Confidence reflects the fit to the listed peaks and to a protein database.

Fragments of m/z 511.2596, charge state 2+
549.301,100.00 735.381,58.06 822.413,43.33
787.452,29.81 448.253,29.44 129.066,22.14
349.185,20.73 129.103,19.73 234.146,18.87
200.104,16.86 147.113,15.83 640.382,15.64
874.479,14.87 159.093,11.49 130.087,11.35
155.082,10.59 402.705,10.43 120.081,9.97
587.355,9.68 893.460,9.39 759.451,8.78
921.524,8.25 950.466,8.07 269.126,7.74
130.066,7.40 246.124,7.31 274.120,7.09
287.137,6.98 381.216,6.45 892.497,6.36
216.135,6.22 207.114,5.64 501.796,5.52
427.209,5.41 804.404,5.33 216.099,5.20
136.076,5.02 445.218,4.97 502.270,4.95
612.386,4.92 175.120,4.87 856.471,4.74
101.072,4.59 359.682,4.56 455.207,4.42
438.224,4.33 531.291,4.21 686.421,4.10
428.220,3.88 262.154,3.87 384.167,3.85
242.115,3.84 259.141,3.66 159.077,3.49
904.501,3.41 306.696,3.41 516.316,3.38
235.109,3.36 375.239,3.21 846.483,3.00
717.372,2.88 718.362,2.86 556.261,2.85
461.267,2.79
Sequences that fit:
  AGASWTVSSR | confident
Mods: none
Monoisotopic mass: 1020.4989 Da
Matched intensity: 59%
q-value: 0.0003
Protein match: Fe-S oxidoreductase (SAMN02745219_02671, A0A1M6JQL7)
Specificity: one end was not made by the enzyme
Explained peaks:
a2+	101.07
b2+	129.07
int AS	159.08
Imm-W	159.09
y1+	175.12
b3+	200.10
int GAS	216.10
int SW-CO	246.12
a4+	259.14
y2+	262.15
b4-H2O+	269.13
int SW	274.12
b4+	287.14
y3+	349.19
y6-NH3++	359.68
y7-H2O++	402.71
y8-H2O++	438.22
y4+	448.25
b5-H2O+	455.21
y5-H2O+	531.29
y5+	549.30
y6-H2O+	717.37
y6-NH3+	718.36
y6+	735.38
y7-H2O+	804.40
y7+	822.41
y8+	893.46
y9+	950.47

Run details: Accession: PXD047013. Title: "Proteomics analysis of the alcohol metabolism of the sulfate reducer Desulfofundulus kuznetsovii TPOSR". Organism: Desulfofundulus sp. TPOSR. Recorded for this sample: strain: TPOSR (DSM 110707); genome: GCF_011393055.1; material: cells; treatment: lactate (20 mM) as electron donor; time: mid-exponential phase. Proteins were proteolysed with trypsin. The mass spectrometer used was Orbitrap Exploris 480, with HCD as the fragmentation method.